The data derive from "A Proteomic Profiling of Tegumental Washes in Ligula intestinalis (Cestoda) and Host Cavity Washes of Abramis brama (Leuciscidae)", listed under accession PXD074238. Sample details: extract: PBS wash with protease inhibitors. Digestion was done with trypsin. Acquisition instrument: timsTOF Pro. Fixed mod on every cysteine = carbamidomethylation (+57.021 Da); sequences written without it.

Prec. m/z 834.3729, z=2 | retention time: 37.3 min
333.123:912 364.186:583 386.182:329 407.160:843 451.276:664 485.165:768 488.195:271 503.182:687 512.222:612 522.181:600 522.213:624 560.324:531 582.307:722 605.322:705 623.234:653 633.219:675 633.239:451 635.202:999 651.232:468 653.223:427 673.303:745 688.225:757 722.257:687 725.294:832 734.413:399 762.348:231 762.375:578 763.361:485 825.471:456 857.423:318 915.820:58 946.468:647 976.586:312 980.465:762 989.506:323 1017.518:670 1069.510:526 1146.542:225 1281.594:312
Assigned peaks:
762.375	y7
946.468	y9
1017.518	y10
1146.542	y11
763.361	y14 2+
407.160	b3
522.181	b4
651.232	b5
722.257	b6
673.303	y13-NH3 2+
633.219	b5-H2O
Candidates, best first:
1. (fo)-NYTDEAIASDNDAIK	40%
Neutral mass: 1666.731 Da